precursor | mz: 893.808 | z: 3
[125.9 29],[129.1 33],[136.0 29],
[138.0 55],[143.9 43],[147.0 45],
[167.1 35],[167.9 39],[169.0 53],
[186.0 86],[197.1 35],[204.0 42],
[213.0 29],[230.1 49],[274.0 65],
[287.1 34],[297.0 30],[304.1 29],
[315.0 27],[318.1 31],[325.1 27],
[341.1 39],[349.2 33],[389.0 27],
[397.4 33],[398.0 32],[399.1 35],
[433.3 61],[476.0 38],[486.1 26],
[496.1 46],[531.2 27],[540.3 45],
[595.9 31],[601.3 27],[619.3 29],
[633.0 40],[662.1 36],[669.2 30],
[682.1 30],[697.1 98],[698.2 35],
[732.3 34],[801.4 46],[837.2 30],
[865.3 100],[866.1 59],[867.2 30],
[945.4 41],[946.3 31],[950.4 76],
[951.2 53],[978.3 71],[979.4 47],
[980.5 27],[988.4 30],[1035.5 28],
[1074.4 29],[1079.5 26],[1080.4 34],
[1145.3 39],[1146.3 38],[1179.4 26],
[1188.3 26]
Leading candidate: SPRPTSAPAITQGQVAEGGVLDASAK[Carbamyl]K
Probability correct: 75%
Runners-up: other - 25%
Precursor neutral mass: 2678.402 Da
Peak assignments: 147.0 y1; 318.1 y2; 389.0 y3; 476.0 y4; 662.1 y6; 988.4 y10; 1188.3 y12; 341.1 b3; 349.2 b7++; 865.3 b9; 433.3 b9++; 978.3 b10; 1079.5 b11; 540.3 b11++; 633.0 b13++; 531.2 b11-H2O++; 1179.4 a12; 697.1 b7 or b14++; 866.1 b9 isotope; 979.4 b10 isotope

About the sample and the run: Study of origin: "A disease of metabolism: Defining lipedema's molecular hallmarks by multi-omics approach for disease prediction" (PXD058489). The sample comes from Homo sapiens. Conditions of this sample: run type: fraction series; material: subcutaneous adipose tissue; fraction: gel slice 1. Enzymatic digestion was performed using trypsin. MS instrument: Orbitrap Fusion Lumos. Fragment tolerance: 0.5 m/z.